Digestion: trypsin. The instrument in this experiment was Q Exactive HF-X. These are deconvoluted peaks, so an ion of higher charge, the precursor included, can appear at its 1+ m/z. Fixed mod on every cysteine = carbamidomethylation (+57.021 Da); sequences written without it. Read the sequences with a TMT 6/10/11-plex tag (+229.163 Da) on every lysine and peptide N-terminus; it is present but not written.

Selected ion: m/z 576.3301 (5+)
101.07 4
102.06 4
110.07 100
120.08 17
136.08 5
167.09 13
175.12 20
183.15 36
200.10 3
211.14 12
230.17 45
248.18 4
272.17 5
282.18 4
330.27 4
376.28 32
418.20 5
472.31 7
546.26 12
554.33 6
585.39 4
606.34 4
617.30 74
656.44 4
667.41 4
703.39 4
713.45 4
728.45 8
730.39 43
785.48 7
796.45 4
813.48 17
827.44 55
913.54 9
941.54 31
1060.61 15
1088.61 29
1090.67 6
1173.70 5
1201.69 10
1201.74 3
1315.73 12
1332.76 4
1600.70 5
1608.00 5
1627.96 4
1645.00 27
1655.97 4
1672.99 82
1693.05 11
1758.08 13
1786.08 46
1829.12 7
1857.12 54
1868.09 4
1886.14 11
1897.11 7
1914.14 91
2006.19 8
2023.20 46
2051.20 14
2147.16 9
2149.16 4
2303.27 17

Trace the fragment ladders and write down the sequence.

For precursor m/z 576.3301 and charge 5+: neutral mass 2876.614 Da.

Beginning at water plus a proton (19.018), read the y ions from the C-terminus:
y1 175.12: +156.10 = R
y3 418.20: +243.08 = perhaps D + Q, or E + N (order unknown)
y4 546.26: +128.06 = Q
y5 617.30: +71.04 = A
y6 730.39: +113.09 = L/I
y7 827.44: +97.05 = P
What remains between the final y ion and the whole peptide (MH+)? 2050.18 = residues left unassigned

With a proton (1.007) as the starting point, the b ladder from the N-terminus reads:
b? 813.48: +812.47 = residues left unassigned
b? 941.54: +128.06 = Q
b? 1088.61: +147.07 = F
b? 1201.69: +113.08 = L/I
b? 1315.73: +114.04 = N
b? 1672.99: +357.26 = K(+229.16)
b? 1786.08: +113.09 = L/I
b? 1857.12: +71.04 = A
b? 1914.14: +57.02 = G
b? 2051.20: +137.06 = H

Partial sequence: <812.47>QFLNKLAGHPLAQ<243.08>R. Any L could be I.

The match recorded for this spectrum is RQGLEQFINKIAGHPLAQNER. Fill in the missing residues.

[TMT6plex]-RQGLE weighs 812.471, for the gap of 812.47.
NE weighs 243.086, for the gap of 243.08.
Whole peptide: calculated 2876.614 Da, measured 2876.614.

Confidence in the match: 99%
Fragment ions: y1 (175.12), y3 (418.20), y4 (546.26), y5 (617.30), y6 (730.39), y7 (827.44), b5 (813.48), b6 (941.54), b7 (1088.61), b8 (1201.69), b9 (1315.73), b10 (1672.99), b11 (1786.08), b12 (1857.12), b13 (1914.14), b14 (2051.20), b3-NH3 (554.33), b4-NH3 (667.41), b5-NH3 (796.45), b10-NH3 (1655.97), b13-NH3 (1897.11), a5 (785.48), a6 (913.54), a7 (1060.61), a8 (1173.70), a10 (1645.00), a11 (1758.08), a12 (1829.12), a13 (1886.14), a14 (2023.20), int. PL-CO (183.15), int. AQ (200.10), int. PL (211.14), int. PLA (282.18), int. NK (472.31), int. INK (585.39), imm Q (101.07), imm E (102.06), imm H (110.07), imm F (120.08), tag ion (230.17)